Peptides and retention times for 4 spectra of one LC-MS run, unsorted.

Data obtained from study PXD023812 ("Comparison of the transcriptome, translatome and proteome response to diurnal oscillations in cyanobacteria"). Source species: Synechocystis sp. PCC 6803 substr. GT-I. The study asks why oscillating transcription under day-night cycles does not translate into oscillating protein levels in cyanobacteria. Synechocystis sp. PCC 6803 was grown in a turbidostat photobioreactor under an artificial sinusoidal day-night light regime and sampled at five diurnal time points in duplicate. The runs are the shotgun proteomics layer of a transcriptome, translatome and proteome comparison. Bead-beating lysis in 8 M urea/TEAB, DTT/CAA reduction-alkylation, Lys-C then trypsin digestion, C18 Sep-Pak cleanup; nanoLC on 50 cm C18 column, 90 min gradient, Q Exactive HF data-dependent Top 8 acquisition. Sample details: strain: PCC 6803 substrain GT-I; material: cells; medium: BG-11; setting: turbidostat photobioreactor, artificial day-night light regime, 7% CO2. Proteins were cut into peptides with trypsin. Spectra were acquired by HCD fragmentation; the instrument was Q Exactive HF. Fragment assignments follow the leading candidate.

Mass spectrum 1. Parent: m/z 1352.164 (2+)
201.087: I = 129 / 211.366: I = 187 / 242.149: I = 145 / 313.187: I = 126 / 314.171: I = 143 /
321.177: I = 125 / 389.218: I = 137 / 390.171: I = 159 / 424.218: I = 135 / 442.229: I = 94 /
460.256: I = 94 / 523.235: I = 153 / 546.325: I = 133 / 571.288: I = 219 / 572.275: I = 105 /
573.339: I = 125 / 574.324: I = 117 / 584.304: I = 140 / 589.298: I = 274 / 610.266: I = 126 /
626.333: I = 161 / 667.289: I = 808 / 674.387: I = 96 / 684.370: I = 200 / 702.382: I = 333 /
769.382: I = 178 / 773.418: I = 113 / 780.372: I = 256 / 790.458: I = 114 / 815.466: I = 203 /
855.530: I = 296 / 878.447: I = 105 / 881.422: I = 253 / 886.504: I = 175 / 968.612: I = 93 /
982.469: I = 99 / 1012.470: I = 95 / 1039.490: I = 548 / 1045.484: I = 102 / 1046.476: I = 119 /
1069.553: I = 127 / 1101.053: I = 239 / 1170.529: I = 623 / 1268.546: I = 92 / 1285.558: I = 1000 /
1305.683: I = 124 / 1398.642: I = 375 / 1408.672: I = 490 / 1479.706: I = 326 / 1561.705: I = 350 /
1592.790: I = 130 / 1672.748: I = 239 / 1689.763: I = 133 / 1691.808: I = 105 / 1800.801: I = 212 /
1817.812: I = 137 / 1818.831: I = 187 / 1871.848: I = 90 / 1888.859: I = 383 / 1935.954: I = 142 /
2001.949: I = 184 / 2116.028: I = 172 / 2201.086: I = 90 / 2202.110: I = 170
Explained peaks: 321.177 [y3], 523.235 [y5], 610.266 [y6], 667.289 [y7], 780.372 [y8], 881.422 [y9], 982.469 [y10], 1039.490 [y11], 1170.529 [y12], 1285.558 [y13], 1398.642 [y14], 1561.705 [y15], 1689.763 [y16], 1817.812 [y17], 1888.859 [y18], 2001.949 [y19], 201.087 [b2], 314.171 [b3], 442.229 [b4], 589.298 [b5], 702.382 [b6], 815.466 [b7], 886.504 [b8], 1305.683 [b11], 1672.748 [y16-17], 1800.801 [y17-17], 1871.848 [y18-17], 424.218 [b4-18], 571.288 [b5-18], 572.275 [b5-17], 684.370 [b6-18], 674.387 [a6], 242.149 [internal-LQ], 313.187 [internal-ALQ], 389.218 [internal-LQF], 460.256 [internal-ALQF], 1818.831 [y17+i]
Ranking: {"EALQFLLAQQYLN[Deamidated]MGTTIGSSDSSK": 0.99}
Retention time: 65.6 min

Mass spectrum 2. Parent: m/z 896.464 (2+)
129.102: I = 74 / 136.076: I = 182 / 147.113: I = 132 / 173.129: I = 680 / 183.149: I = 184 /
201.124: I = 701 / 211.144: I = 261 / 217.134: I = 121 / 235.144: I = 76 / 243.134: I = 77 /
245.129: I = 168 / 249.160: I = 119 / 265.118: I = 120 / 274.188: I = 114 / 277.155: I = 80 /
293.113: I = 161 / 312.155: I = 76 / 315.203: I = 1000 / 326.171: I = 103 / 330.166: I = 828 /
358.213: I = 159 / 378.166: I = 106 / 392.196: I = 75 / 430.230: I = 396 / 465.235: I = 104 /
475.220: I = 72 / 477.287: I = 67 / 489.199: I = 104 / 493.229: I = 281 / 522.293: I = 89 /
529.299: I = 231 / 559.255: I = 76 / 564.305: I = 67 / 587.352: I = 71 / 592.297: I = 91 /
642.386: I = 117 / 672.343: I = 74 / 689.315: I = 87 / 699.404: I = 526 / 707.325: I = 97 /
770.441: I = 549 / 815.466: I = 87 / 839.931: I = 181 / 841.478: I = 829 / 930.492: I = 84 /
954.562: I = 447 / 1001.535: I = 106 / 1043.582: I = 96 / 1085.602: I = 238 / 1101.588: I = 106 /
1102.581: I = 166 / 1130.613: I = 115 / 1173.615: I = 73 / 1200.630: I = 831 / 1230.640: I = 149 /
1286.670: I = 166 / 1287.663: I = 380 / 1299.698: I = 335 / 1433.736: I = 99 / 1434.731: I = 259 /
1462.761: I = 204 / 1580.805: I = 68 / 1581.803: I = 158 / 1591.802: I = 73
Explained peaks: 147.113 [y1], 315.203 [y3], 430.230 [y4], 529.299 [y5], 642.386 [y6], 699.404 [y7], 770.441 [y8], 841.478 [y9], 954.562 [y10], 1085.602 [y11], 1200.630 [y12], 1299.698 [y13], 1462.761 [y14], 1591.802 [y15], 201.124 [b2], 330.166 [b3], 493.229 [b4], 592.297 [b5], 707.325 [b6], 129.102 [y1-18], 312.155 [b3-18], 475.220 [b4-18], 689.315 [b6-18], 173.129 [a2], 465.235 [a4], 564.305 [a5], 243.134 [internal-LE], 265.118 [internal-EY-28], 293.113 [internal-EY], 378.166 [internal-YVD], 136.076 [immonium Y]
Ranking: {"SLEYVDMLAAGIVDPAK": 0.99}
Retention time: 63.2 min

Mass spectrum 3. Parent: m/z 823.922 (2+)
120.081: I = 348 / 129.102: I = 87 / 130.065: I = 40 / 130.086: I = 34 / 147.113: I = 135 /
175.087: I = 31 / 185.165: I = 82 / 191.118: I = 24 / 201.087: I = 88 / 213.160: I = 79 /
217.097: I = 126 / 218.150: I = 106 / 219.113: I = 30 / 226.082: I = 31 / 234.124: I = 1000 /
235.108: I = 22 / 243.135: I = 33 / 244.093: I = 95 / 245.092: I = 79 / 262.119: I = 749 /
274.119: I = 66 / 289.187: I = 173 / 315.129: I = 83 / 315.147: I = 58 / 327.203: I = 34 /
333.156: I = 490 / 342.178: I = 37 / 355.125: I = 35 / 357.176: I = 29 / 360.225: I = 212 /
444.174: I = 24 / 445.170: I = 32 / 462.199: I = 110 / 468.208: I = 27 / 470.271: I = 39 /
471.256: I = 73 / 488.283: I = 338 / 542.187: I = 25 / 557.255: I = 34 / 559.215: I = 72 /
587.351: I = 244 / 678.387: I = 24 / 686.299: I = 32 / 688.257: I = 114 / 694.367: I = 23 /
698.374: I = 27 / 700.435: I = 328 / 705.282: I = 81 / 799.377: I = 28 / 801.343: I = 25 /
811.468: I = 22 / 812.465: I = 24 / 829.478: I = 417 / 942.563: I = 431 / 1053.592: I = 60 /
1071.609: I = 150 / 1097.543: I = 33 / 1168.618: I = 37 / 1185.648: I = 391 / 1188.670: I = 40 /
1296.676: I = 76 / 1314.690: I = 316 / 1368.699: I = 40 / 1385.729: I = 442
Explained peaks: 147.113 [y1], 218.150 [y2], 289.187 [y3], 360.225 [y4], 488.283 [y5], 587.351 [y6], 700.435 [y7], 829.478 [y8], 942.563 [y9], 1071.609 [y10], 1185.648 [y11], 1314.690 [y12], 1385.729 [y13], 262.119 [b2], 333.156 [b3], 462.199 [b4], 705.282 [b6], 129.102 [y1-18], 130.086 [y1-17], 471.256 [y5-17], 811.468 [y8-18], 1053.592 [y10-18], 1168.618 [y11-17], 1296.676 [y12-18], 1368.699 [y13-17], 245.092 [b2-17], 315.147 [b3-18], 445.170 [b4-17], 559.215 [b5-17], 688.257 [b6-17], 801.343 [b7-17], 234.124 [a2], 185.165 [internal-LV-28], 191.118 [internal-FA-28], 201.087 [internal-AE], 213.160 [internal-LV], 219.113 [internal-FA], 226.082 [internal-EN-18], 243.135 [internal-EL], 244.093 [internal-EN], 315.129 [internal-AEN], 342.178 [internal-QAAA], 357.176 [internal-NEL], 444.174 [internal-AENE], 120.081 [immonium F]
Ranking: {"NFAENELELVQAAAK": 0.99}
Retention time: 51.8 min

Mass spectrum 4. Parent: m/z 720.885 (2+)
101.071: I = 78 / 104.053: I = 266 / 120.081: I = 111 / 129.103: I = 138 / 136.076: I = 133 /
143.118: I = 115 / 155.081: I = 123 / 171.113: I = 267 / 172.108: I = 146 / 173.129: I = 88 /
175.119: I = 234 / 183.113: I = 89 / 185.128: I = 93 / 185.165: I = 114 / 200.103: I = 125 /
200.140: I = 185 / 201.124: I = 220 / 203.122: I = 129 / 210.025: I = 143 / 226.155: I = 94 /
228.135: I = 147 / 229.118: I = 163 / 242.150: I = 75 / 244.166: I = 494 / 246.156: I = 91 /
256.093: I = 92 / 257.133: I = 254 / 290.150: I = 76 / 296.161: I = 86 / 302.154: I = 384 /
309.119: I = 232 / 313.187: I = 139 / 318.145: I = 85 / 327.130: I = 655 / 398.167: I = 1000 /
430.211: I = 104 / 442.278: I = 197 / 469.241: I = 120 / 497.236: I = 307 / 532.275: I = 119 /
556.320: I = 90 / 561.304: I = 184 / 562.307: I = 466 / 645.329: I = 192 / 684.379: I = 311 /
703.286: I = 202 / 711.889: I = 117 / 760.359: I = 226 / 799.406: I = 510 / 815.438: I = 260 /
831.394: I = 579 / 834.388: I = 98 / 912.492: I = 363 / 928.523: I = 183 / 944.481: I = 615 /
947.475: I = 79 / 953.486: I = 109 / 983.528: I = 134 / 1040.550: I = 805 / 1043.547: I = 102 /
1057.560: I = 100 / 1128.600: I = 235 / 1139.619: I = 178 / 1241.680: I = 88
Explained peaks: 175.119 [y1], 442.278 [y4], 556.320 [y5], 684.379 [y6], 799.406 [y7], 912.492 [y8], 983.528 [y9], 1040.550 [y10], 1139.619 [y11], 171.113 [b2], 302.154 [b3], 143.118 [a2], 228.135 [internal-VGA], 242.150 [internal-GAL], 101.071 [immonium Q], 104.053 [immonium M]
Ranking: {"VAMVGALN[Deamidated]QNPGLR": 0.98}
Retention time: 40.7 min